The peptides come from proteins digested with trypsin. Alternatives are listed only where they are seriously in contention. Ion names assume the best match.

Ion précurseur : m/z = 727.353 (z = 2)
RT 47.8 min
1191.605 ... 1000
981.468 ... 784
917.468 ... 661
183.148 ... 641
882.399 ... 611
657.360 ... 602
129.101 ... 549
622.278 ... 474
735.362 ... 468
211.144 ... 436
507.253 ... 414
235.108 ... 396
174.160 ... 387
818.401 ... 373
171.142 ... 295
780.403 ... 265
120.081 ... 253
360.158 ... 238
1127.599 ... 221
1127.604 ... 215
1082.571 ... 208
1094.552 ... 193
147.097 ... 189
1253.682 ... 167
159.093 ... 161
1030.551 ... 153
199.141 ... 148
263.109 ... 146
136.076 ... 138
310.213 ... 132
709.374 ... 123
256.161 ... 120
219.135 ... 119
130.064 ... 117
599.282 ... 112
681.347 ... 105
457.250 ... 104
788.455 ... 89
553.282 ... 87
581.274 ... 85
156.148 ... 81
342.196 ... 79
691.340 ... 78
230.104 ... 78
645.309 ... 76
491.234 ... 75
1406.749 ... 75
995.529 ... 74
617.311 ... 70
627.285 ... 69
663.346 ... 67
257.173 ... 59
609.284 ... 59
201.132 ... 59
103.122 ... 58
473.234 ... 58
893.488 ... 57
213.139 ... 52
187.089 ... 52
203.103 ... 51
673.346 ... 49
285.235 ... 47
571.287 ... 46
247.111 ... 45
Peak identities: 507.253 is y5, 622.278 is y6, 735.362 is y7, 882.399 is y8, 981.468 is y9, 491.234 is y9^2, 1094.552 is y10, 1191.605 is y11, 360.158 is b3, 473.234 is b4, 818.401 is y8-CH4SO, 917.468 is y9-CH4SO, 1030.551 is y10-CH4SO, 1127.604 is y11-CH4SO, 235.108 is a2, 310.213 is internal PIV, 457.250 is internal PIVM[+15.9949], 120.081 is F immonium
Match: DFPIVM[+15.9949]LN[+0.9840]STGSR
Confidence: 99%
Formula: C62H100N16O22S
Backbone bonds with an ion: 7 of 12